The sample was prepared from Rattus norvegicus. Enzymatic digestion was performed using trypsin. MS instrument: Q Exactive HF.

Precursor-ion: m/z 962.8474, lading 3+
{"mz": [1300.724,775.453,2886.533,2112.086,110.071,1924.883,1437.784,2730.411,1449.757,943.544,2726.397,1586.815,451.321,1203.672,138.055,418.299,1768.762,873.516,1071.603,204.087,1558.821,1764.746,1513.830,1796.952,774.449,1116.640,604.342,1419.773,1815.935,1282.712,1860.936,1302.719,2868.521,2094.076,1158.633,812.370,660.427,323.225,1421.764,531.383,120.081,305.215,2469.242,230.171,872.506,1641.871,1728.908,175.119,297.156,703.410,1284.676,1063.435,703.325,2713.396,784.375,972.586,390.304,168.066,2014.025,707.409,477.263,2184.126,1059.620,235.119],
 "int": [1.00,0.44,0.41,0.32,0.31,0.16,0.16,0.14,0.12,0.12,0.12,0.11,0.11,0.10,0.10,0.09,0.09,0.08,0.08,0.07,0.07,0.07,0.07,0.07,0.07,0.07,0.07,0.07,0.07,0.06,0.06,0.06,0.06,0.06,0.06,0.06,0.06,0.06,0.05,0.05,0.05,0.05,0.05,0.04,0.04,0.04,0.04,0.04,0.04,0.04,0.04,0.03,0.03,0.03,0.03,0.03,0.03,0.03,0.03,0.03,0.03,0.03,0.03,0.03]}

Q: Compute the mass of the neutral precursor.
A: 2885.520 Da, from (m/z − 1.00728) × 3.

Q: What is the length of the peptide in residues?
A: 26 amino acid residues.

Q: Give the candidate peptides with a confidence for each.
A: [TMTpro]-IIEDPAQSSGFHPSGSVVAVGTLTGR (prob. 0.99)

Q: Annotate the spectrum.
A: 110.071 is imm(H); 120.081 is imm(F); 175.119 is y1; 235.119 is HP internal; 297.156 is PAQ internal; 305.215 is cleaved tag; 390.304 is a1; 418.299 is b1; 531.383 is b2; 604.342 is y6; 660.427 is b3; 703.410 is y7; 774.449 is y8; 775.453 is b4; 872.506 is b5; 873.516 is y9; 943.544 is b6; 972.586 is y10; 1059.620 is y11; 1071.603 is b7; 1116.640 is y12; 1158.633 is b8; 1203.672 is y13; 1282.712 is y14-18; 1284.676 is b10-18; 1300.724 is y14; 1419.773 is y15-18; 1421.764 is a11; 1437.784 is y15; 1449.757 is b11; 1558.821 is a12; 1586.815 is b12; 1641.871 is y17; 1728.908 is y18; 1815.935 is y19; 2014.025 is b17; 2094.076 is y22-18; 2112.086 is y22; 2184.126 is b19; 2469.242 is y25; 2886.533 is precursor

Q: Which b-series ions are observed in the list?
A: b1, b2, b3, b4, b5, b6, b7, b8, b11, b12, b17 and b19.